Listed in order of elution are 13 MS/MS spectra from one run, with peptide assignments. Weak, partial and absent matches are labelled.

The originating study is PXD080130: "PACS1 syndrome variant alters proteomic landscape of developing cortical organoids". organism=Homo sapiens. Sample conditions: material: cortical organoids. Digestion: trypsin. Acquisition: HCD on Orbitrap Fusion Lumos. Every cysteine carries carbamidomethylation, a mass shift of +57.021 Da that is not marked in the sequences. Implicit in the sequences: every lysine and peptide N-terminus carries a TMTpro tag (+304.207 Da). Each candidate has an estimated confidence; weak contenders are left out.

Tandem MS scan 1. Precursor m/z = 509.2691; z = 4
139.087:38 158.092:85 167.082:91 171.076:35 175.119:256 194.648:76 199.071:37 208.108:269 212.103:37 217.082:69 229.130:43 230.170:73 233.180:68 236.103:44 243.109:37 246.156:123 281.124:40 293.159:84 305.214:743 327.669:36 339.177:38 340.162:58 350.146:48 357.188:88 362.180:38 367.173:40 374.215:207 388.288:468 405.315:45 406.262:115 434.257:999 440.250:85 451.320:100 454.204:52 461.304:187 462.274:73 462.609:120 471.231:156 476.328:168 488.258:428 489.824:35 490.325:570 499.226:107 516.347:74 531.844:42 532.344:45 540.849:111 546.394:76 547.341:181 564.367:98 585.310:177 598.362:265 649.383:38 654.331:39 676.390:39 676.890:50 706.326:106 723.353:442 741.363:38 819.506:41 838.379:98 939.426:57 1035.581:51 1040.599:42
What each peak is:
  175.119 y1 +R
  246.156 y2 +A
  374.215 y3 +Q
  488.258 y4 +N
  585.310 y5 +P
  293.159 y5^2
  434.257 b1 +E
  547.341 b2 +L
  490.325 b3^2 +K
  540.849 b4^2 +T
  598.362 b5^2 +D
  158.092 y1-NH3
  229.130 y2-NH3
  357.188 y3-NH3
  471.231 y4-NH3
  654.331 y6-H3PO4
  327.669 y6-H3PO4^2
  741.363 y7-H3PO4
  531.844 b4-H2O^2
  676.390 b7-H3PO4^2
  406.262 a1
  199.071 TD-H2O internal
  212.103 PN internal
  217.082 TD internal
  243.109 NQ internal
  340.162 PNQ internal
  546.394 LK internal
  649.383 KTD internal
  305.214 tag ion
  532.344 b4-H2O^2 iso1
  676.890 b7-H3PO4^2 iso1
Call: ELKTDSS(ph)PNQAR (prob. 90%) / ELKTDS(ph)SPNQAR (prob. 5%)
Too few site-determining ions to place the modification firmly.
Precursor error: +1.6 ppm | Residues the ladder does not order: S6-S7

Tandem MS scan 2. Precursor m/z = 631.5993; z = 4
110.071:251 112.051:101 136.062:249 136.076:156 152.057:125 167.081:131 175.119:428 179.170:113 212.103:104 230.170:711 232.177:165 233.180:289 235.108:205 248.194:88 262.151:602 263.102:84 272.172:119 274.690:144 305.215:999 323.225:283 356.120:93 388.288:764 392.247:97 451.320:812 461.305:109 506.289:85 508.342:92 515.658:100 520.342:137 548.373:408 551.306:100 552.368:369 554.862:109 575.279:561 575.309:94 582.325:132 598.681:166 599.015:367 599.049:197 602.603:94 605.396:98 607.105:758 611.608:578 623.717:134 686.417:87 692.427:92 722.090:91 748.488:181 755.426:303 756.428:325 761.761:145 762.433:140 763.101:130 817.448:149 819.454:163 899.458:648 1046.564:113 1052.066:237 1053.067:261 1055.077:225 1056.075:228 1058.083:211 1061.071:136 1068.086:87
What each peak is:
  175.119 y1 +R
  262.151 y2 +S
  575.279 y5 +PSE
  899.458 y8 +PNL
  392.247 b1 +S
  506.289 b2 +N
  575.309 b3-H3PO4
  607.105 precursor-H3PO4^4
  305.215 tag ion
Call: SNS(ph)KSKPNLPSESR (prob. 70%) / SNSKS(ph)KPNLPSESR (prob. 25%)
Too few site-determining ions to place the modification firmly.

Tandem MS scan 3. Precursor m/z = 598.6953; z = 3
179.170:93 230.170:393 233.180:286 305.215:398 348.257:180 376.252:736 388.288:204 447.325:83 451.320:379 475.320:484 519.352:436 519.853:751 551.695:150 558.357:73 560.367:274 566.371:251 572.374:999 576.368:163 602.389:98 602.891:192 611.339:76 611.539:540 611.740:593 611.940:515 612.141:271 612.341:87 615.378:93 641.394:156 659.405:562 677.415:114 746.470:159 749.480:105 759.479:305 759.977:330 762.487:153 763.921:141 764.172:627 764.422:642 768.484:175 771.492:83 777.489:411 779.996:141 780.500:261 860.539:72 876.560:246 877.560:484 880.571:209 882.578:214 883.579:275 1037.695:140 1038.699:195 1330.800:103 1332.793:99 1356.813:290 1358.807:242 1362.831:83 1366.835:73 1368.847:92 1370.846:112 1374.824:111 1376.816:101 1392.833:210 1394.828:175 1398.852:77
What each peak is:
  451.320 y1 +K
  1037.695 y4 +PGK
  519.352 y4^2
  376.252 b1 +A
  475.320 b2 +V
  576.368 b3 +T
  558.357 b3-H2O
  659.405 b4-H3PO4
  348.257 a1
  447.325 a2
  305.215 tag ion
Call: AVTT(ph)PGKK (prob. 98%)
Precursor error: +0.4 ppm | Residues the ladder does not order: P5-K7

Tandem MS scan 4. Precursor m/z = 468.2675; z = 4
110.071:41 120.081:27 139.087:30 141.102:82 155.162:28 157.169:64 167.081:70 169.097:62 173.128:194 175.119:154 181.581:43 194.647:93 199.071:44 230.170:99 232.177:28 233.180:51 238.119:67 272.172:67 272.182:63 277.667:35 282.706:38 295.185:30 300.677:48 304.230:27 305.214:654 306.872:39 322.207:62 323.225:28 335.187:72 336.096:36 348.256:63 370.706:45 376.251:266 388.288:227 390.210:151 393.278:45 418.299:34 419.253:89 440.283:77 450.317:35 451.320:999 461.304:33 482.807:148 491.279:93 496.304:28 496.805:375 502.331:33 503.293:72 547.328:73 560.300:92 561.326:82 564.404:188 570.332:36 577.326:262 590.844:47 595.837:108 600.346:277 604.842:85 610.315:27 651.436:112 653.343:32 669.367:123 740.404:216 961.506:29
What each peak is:
  451.320 y1 +K
  564.404 y2 +L
  282.706 y2^2
  651.436 y3 +S
  376.251 b1 +A
  491.279 b2 +D
  610.315 b5^2 +S(ph)KE
  560.300 b3-H3PO4
  496.805 b4-H3PO4^2
  561.326 b5-H3PO4^2
  604.842 b6-H3PO4^2
  348.256 a1
  305.214 tag ion
Call: ADS(ph)KESLK (prob. 99%)
Precursor error: -1.1 ppm | Residues the ladder does not order: S3-E5

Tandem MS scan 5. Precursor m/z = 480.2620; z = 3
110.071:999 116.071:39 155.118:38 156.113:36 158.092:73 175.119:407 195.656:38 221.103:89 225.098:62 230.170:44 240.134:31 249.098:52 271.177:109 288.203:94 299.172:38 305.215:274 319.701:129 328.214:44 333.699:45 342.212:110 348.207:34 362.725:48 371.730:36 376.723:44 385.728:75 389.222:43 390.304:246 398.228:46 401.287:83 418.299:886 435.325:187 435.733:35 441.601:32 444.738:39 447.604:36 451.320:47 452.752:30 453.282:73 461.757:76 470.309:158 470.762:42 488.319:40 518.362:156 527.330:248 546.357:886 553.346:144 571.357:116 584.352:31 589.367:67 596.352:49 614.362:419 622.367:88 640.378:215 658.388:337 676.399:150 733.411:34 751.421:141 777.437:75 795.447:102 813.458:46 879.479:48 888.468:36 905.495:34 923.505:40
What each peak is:
  175.119 y1 +R
  288.203 y2 +L
  401.287 y3 +I
  488.319 y4 +S
  589.367 y5 +T
  418.299 b1 +L
  546.357 b2 +Q
  342.212 b3^2 +H
  158.092 y1-NH3
  271.177 y2-NH3
  470.309 y4-H2O
  571.357 y5-H2O
  658.388 y6-H3PO4
  795.447 y7-H3PO4
  398.228 y7-H3PO4^2
  923.505 y8-H3PO4
  333.699 b3-NH3^2
  376.723 b4-H3PO4^2
  470.762 b6-H3PO4^2
  390.304 a1
  518.362 a2
  447.604 precursor-H3PO4^3
  110.071 immonium H
  305.215 tag ion
Call: LQHS(ph)TSILR (prob. 90%) / LQHSTS(ph)ILR (prob. 5%) / LQHST(ph)SILR (prob. 5%)
Too few site-determining ions to place the modification firmly.
Precursor error: -1.7 ppm | Residues the ladder does not order: none

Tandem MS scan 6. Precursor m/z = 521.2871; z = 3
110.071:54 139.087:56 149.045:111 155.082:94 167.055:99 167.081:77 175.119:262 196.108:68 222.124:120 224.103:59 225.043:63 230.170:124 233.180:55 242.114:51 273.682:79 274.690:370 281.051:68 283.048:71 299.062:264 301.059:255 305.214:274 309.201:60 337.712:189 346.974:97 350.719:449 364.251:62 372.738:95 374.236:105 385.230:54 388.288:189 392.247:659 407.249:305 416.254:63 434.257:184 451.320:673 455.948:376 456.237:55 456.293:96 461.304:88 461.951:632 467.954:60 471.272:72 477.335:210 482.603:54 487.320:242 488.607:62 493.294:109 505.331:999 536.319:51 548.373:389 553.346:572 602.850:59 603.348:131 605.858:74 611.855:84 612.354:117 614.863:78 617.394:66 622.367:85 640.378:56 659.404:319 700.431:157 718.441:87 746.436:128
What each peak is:
  451.320 y1 +K
  548.373 y2 +P
  274.690 y2^2
  392.247 b1 +S
  505.331 b2 +L
  659.404 b4 +PG
  746.436 b5 +S
  617.394 y3-H3PO4
  309.201 y3-H3PO4^2
  718.441 y4-H3PO4
  487.320 b2-H2O
  364.251 a1
  477.335 a2
  224.103 PGS-H2O internal
  242.114 PGS internal
  305.214 tag ion
Call: SLPGSTS(ph)PK (prob. 98%)
Precursor error: -1.0 ppm | Residues the ladder does not order: P3-G4, T6-S7

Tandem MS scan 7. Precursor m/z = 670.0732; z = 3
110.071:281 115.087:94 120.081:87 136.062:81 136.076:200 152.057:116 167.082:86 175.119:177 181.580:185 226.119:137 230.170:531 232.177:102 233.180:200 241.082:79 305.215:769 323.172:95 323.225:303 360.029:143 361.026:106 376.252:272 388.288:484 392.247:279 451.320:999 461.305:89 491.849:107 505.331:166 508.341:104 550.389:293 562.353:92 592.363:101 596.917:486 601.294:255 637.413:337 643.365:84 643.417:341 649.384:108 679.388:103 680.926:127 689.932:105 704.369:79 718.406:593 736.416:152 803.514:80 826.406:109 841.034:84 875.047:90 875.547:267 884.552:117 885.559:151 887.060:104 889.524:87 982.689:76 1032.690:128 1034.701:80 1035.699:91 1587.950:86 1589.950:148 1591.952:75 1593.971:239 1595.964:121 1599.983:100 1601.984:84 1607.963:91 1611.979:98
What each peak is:
  451.320 y1 +K
  550.389 y2 +V
  982.689 y3 +K
  491.849 y3^2
  596.917 y5^2 +PL
  392.247 b1 +S
  505.331 b2 +L
  592.363 b3 +S
  649.384 b4 +G
  718.406 b5-H3PO4
  680.926 b8-H3PO4^2
  637.413 precursor-H3PO4^3
  305.215 tag ion
Call: SLSGS(ph)PLKVK (prob. 99%)
Precursor error: +1.3 ppm | Residues the ladder does not order: P6-L7

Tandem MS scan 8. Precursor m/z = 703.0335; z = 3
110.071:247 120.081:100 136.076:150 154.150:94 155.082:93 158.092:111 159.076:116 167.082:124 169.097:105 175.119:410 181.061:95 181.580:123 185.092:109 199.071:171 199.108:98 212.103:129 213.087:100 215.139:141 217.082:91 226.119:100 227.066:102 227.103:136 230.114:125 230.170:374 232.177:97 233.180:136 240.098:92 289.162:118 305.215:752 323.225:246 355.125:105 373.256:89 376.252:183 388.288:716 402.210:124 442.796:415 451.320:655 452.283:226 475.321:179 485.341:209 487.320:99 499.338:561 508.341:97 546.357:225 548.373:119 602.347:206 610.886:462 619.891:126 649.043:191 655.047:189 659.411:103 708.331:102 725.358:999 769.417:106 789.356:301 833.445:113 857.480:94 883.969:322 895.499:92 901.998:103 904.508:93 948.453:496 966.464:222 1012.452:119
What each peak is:
  175.119 y1 +R
  789.356 y7
  452.283 b1 +F
  442.796 b2^2 +K
  499.338 b3^2 +I
  158.092 y1-NH3
  181.580 y3-NH3^2
  402.210 y4-CH4SO
  725.358 y7-CH4SO
  1012.452 y10-H3PO4
  610.886 b6-H3PO4^2
  659.411 b7-H3PO4^2
  120.081 immonium F
  305.215 tag ion
Call: FKIPGS(ph)PPESM(ox)GR (prob. 99%)
Precursor error: -2.1 ppm | Residues the ladder does not order: P4-S6, P7-G12

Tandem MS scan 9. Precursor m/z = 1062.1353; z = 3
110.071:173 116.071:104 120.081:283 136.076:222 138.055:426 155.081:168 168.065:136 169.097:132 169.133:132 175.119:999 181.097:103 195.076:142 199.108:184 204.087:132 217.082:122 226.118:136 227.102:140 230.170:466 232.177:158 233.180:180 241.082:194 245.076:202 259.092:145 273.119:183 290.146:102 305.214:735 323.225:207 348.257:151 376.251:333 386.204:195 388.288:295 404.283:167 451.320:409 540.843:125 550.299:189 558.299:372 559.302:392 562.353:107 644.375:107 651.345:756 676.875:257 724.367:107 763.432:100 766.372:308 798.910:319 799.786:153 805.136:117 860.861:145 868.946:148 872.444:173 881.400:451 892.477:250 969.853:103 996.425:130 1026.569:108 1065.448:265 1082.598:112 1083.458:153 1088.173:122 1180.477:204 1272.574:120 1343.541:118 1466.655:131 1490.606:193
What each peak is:
  175.119 y1 +R
  290.146 y2 +D
  550.299 y4 +FL
  651.345 y5 +T
  766.372 y6 +D
  881.400 y7 +D
  996.425 y8 +D
  376.251 b1 +A
  676.875 b6^2
  798.910 b8^2 +ED
  872.444 b9^2 +F
  273.119 y2-NH3
  386.204 y3-NH3
  1065.448 y9-H3PO4
  1180.477 y10-H3PO4
  1343.541 y11-H3PO4
  1490.606 y12-H3PO4
  348.257 a1
  217.082 DT internal
  245.076 ED internal
  120.081 immonium F
  136.076 immonium Y
  305.214 tag ion
Call: AKNWEDEDFYDS(ph)DDDTFLDR (prob. 99%)
Precursor error: -0.1 ppm | Residues the ladder does not order: K2-D6, E7-D8, Y10-S12, F17-L18

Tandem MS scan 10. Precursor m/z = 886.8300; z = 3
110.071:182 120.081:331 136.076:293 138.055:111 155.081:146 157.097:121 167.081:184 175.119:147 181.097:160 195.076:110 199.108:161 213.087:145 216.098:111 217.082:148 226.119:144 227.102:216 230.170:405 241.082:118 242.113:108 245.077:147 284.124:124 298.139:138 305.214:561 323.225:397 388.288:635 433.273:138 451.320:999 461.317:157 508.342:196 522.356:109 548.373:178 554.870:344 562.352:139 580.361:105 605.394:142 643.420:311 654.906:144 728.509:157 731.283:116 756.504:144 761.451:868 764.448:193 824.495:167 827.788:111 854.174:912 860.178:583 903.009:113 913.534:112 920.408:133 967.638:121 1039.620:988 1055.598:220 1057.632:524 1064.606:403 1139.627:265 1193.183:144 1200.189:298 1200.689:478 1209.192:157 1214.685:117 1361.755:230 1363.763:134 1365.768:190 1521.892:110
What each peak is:
  451.320 y1 +K
  580.361 y2 +E
  913.534 y5 +GYL
  1139.627 y7 +PE
  1521.892 y10 +IRL
  761.451 y10^2
  903.009 y13^2 +PAD
  461.317 b1 +R
  562.352 y2-H2O
  643.420 b3-H3PO4
  756.504 b4-H3PO4
  1039.620 b7-H3PO4
  654.906 b9-H3PO4^2
  824.495 b12-H3PO4^2
  1055.598 b16-H3PO4^2
  854.174 precursor-H3PO4^3
  284.124 PAD internal
  136.076 immonium Y
  305.214 tag ion
Call: RLS(ph)LPADIRLPEGYLEK (prob. 99%)
Precursor error: -4.6 ppm | Residues the ladder does not order: L2-L4, P5-D7, I8-L10, P11-E12, G13-L15

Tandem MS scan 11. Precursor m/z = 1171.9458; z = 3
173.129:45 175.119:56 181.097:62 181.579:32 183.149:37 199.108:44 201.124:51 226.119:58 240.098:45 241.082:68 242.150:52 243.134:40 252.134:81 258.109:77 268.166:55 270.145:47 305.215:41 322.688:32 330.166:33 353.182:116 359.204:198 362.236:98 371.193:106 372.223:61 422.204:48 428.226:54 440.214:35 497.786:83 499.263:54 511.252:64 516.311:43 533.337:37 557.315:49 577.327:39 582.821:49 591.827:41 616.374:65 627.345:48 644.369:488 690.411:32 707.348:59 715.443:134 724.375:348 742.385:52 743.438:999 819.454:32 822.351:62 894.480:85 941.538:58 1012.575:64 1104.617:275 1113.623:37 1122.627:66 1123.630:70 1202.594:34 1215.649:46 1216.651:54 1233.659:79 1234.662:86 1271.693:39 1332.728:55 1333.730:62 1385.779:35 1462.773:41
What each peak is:
  175.119 y1 +R
  359.204 y3 +PS
  822.351 y7
  1202.594 y11
  362.236 b1 +G
  516.311 b3 +PG
  644.369 b4 +Q
  743.438 b5 +V
  941.538 b7 +PT
  1012.575 b8 +A
  1113.623 b9 +T
  1271.693 b11 +SA
  428.226 y4-H3PO4
  499.263 y5-H3PO4
  724.375 y7-H3PO4
  894.480 y9-H3PO4
  1104.617 y11-H3PO4
  1233.659 y12-H3PO4
  1332.728 y13-H3PO4
  707.348 y13-NH3^2
  627.345 b4-NH3
  616.374 a4
  715.443 a5
  173.129 LS-CO internal
  181.097 PT-H2O internal
  199.108 PT internal
  201.124 LS internal
  226.119 PQ internal
  240.098 QE-H2O internal
  242.150 LQ internal
  243.134 LE internal
  252.134 PTA-H2O internal
  258.109 QE internal
  268.166 PLG internal
  270.145 PTA internal
  330.166 SLE internal
  353.182 ELQ-H2O internal
  371.193 ELQ internal
  305.215 tag ion
  1234.662 y12-H3PO4 iso1
  1333.730 y13-H3PO4 iso1
Call: GPGQVPTATSALSLELQEVEPLGLPQAS(ph)PSR (prob. 99%)
Precursor error: +1.9 ppm | Residues the ladder does not order: P2-G3, P6-T7, S10-A11, L12-E20, P21-L24, P25-S28, P29-S30

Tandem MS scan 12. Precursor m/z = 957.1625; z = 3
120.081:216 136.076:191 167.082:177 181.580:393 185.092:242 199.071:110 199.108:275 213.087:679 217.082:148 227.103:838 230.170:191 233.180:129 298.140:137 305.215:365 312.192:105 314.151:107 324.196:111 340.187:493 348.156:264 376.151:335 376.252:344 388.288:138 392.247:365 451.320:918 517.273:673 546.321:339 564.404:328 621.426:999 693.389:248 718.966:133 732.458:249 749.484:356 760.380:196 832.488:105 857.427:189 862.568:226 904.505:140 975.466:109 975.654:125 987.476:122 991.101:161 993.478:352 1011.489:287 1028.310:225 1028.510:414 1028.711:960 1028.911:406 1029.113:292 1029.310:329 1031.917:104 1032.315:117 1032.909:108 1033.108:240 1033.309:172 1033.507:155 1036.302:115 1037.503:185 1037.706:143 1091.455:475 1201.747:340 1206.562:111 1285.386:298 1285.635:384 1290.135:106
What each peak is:
  451.320 y1 +K
  564.404 y2 +L
  621.426 y3 +G
  749.484 y4 +Q
  862.568 y5 +L
  975.654 y6 +I
  1201.747 y8 +PE
  832.488 y12^2
  376.252 b1 +A
  732.458 y4-NH3
  546.321 b3-H3PO4
  693.389 b4-H3PO4
  1011.489 b7-H3PO4
  1091.455 b7-H2O
  298.140 APE internal
  340.187 PEI internal
  376.151 PDY internal
  120.081 immonium F
  136.076 immonium Y
  305.215 tag ion
Call: AST(ph)FCGTPDYIAPEILQGLK (prob. 55%) / AS(ph)TFCGTPDYIAPEILQGLK (prob. 40%)
Too few site-determining ions to place the modification firmly.

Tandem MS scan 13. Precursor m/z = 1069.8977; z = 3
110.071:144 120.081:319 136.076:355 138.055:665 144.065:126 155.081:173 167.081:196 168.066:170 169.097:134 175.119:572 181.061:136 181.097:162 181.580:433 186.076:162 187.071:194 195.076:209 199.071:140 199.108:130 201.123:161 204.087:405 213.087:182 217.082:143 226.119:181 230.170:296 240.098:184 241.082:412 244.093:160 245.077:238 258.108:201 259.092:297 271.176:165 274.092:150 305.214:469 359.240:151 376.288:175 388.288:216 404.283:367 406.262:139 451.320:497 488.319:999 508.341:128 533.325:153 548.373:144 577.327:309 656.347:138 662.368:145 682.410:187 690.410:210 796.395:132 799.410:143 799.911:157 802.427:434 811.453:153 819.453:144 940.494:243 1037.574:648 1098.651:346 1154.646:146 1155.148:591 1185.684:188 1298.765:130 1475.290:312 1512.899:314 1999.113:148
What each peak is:
  175.119 y1 +R
  488.319 y4 +SIL
  1098.651 y10
  1185.684 y11 +S
  1298.765 y12 +L
  1512.899 y14 +TL
  1154.646 y22^2
  404.283 b1 +V
  533.325 b2 +E
  662.368 b3 +E
  271.176 y2-NH3
  802.427 b5-H3PO4
  799.410 b13-H3PO4^2
  376.288 a1
  305.214 tag ion
  799.911 b13-H3PO4^2 iso1
Call: VEEAS(ph)PGRPSSVDTLLSPTALIDSILR (prob. 90%)
Precursor error: -1.5 ppm | Residues the ladder does not order: A4-S5, P6-D13, T14-L15, P18-D23, S24-L26